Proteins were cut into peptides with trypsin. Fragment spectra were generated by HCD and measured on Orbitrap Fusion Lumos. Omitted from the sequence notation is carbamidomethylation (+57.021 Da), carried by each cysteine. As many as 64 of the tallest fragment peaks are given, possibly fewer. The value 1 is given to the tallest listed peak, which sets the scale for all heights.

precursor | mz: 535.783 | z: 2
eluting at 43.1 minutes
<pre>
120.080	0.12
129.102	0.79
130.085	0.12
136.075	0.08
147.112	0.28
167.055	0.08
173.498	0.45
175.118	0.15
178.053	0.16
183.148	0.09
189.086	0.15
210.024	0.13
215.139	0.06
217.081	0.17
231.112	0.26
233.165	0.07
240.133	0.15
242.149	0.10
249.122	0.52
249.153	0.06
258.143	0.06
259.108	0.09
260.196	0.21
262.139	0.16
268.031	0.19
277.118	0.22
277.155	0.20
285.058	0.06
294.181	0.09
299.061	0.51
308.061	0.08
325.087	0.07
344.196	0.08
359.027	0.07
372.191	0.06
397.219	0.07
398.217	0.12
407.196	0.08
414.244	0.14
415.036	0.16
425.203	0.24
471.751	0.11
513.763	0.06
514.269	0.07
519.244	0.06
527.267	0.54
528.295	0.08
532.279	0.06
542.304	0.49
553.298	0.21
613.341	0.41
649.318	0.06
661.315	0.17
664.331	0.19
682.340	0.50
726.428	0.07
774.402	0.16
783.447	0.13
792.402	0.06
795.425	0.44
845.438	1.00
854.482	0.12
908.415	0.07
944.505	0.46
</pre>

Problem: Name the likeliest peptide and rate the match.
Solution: SEAGLAGAPARA
Estimated confidence: near certain
Next best: n/a

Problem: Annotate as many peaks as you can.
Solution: 414.244 (y4), 542.304 (y6), 613.341 (y7), 726.428 (y8), 783.447 (y9), 854.482 (y10), 217.081 (b2), 397.219 (y4-NH3), 189.086 (a2), 527.267 (precursor-NH3^2)

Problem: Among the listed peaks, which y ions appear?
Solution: y4, y6, y7, y8, y9 and y10.

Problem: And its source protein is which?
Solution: AP-3 complex subunit sigma-1 (Ap3s1, Q9DCR2), residues 150 to 161.

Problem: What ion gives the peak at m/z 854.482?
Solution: The peak at m/z 854.482 is assigned to y10, which represents the last 10 residues (AGLAGAPARA), charge 1+.

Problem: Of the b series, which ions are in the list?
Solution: b2.